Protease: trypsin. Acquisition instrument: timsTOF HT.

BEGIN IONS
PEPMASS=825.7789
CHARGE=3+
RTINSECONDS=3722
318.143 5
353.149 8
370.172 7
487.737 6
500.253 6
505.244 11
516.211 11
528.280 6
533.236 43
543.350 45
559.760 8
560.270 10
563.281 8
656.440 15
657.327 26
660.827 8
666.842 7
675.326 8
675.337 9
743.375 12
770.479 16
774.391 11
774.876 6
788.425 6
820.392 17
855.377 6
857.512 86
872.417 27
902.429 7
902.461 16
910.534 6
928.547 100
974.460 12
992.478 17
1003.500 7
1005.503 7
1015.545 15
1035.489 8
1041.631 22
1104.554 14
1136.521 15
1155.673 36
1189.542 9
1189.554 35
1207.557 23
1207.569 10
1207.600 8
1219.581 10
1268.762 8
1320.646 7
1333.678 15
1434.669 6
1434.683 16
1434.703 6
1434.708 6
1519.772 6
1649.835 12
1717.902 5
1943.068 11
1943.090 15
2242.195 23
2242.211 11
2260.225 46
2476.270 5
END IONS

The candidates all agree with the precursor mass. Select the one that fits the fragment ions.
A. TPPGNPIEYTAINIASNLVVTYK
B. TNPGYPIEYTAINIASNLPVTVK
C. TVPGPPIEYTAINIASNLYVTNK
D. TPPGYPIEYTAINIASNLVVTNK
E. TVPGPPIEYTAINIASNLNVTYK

Which one? B, TNPGYPIEYTAINIASNLPVTVK.

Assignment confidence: secure
Labelled peaks: 928.547 (y9), 857.512 (y8), 2260.225 (y21), 543.350 (y5), 533.236 (b5), 1155.673 (y11), 1189.554 (b11-H2O), 872.417 (b8), 657.327 (int. PGYPIE), 1041.631 (y10), 770.479 (y7), 1434.683 (b13), 656.440 (y6), 1943.090 (y18), 1136.521 (b10), 743.375 (b7), 505.244 (a5), 2242.211 (y21-H2O), 516.211 (b5-NH3), 1207.569 (b11), 675.337 (int. PIEYTA), 1268.762 (y12), 353.149 (b4-NH3), 1035.489 (b9), 1320.646 (b12), 370.172 (b4), 528.280 (int. PGYPI), 910.534 (y9-H2O), 318.143 (int. PGY)